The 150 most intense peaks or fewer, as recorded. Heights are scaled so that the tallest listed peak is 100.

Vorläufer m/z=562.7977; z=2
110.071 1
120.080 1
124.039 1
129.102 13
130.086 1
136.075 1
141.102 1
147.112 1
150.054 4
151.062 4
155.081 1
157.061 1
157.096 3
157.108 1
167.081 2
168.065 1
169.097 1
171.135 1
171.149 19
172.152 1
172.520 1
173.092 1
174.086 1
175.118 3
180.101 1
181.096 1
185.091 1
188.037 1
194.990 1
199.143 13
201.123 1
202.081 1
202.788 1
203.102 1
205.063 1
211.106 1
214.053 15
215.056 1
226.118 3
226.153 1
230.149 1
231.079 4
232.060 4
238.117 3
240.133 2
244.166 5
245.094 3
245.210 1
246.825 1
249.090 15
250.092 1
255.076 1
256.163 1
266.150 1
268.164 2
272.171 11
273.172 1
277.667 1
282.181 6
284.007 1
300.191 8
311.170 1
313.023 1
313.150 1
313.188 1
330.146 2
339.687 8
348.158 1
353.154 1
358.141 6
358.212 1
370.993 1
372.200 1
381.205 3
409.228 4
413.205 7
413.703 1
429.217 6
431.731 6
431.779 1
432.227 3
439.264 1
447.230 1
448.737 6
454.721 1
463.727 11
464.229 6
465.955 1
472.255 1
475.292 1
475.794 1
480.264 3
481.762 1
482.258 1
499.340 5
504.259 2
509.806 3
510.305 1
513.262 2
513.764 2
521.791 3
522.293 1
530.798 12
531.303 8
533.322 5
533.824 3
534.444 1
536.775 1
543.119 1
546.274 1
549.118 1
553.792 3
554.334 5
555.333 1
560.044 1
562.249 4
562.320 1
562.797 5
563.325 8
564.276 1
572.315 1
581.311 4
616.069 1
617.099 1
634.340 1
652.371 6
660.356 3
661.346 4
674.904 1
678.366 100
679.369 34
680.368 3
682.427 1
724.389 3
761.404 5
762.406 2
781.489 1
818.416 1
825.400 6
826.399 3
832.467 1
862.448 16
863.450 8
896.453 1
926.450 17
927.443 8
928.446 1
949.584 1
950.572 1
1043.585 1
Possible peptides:
- VVTM[Oxidation]PTAHPR: 0.99
Modified residues: oxidation on M4
Molecular formula: C48H81N15O14S
Monoisotopic mass: 1123.5808 Da
Matched intensity: 66%
Protein match: Treacle protein (TCOF1, Q13428)
Organism: Homo sapiens
Measured neutral mass: 1123.581 Da
Matched peaks: 678.366 (y6) | 679.369 (y6 M+1) | 171.149 (a2) | 926.450 (y8) | 862.448 (y8-CH4SO) | 249.090 (internal-TM[Oxidation]) | 199.143 (b2) | 530.798 (precursor-CH4SO^2) | 463.727 (y8^2) | 272.171 (y2) | 300.191 (b3) | 339.687 (y6^2) | 863.450 (y8-CH4SO M+1) | 531.303 (precursor-CH4SO^2 M+1) | 413.205 (y7^2) | 282.181 (b3-H2O) | 825.400 (y7) | 429.217 (b4-H2O) | 431.731 (y8-CH4SO^2) | 464.229 (y8^2 M+1) | 562.797 (precursor^2) | 761.404 (y7-CH4SO) | 409.228 (y3) | 661.346 (y6-NH3) | 581.311 (y5) | 231.079 (internal-TM[Oxidation]-H2O) | 480.264 (y4) | 175.118 (y1) | 553.792 (precursor-H2O^2) | 826.399 (y7 M+1) | 381.205 (y7-CH4SO^2) | 245.094 (internal-M[Oxidation]P) | 660.356 (y6-H2O) | 680.368 (y6 M+2) | 513.262 (y9^2) | 504.259 (y9-H2O^2) | 330.146 (internal-VTM[Oxidation]-H2O) | 762.406 (y7-CH4SO M+1) | 513.764 (y9^2 M+1) | 454.721 (y8-H2O^2) | 413.703 (y7^2 M+1) | 110.071 (immonium H) | 172.152 (a2 M+1) | 201.123 (internal-VT) | 447.230 (b4) | 348.158 (internal-VTM[Oxidation]) | 250.092 (internal-TM[Oxidation] M+1) | 273.172 (y2 M+1) | 173.092 (internal-TA) | 155.081 (internal-TA-H2O) | 157.108 (y1-H2O)

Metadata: Sample organism: Homo sapiens. These are HCD spectra.